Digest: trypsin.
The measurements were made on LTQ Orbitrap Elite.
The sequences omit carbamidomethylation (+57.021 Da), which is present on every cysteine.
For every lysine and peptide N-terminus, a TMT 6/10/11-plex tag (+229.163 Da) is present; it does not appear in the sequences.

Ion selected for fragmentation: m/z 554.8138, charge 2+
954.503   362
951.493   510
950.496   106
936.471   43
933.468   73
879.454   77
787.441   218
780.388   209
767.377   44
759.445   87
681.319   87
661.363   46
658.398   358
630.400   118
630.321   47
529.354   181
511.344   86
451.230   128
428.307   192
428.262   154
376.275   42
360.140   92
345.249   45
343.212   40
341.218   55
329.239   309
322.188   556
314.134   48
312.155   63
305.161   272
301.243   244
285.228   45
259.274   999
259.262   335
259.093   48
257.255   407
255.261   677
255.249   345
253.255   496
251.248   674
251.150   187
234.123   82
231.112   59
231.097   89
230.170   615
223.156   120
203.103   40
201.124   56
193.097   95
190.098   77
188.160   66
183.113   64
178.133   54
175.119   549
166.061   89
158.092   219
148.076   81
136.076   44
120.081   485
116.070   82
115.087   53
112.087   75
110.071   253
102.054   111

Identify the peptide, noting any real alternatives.
VVTEEFR
Match probability: 0.99

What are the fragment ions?
- 102.054: imm. E
- 112.087: imm. R-NH3
- 120.081: imm. F
- 158.092: y1-NH3
- 175.119: y1
- 230.170: intact tag
- 301.243: a1
- 305.161: y2-NH3
- 322.188: y2
- 329.239: b1
- 360.140: TEE internal
- 428.307: b2
- 451.230: y3
- 511.344: b3-H2O
- 529.354: b3
- 630.400: a4
- 658.398: b4
- 681.319: y5
- 759.445: a5
- 780.388: y6
- 787.441: b5

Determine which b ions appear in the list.
b1, b2, b3, b4 and b5.

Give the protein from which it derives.
Far upstream element-binding protein (MGAL_10B027877, A0A8B6FWW3), residues 112 to 118.

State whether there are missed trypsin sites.
None were missed.

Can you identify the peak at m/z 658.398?
The peak at m/z 658.398 is assigned to b4, which represents the first 4 residues (VVTE), charge 1+.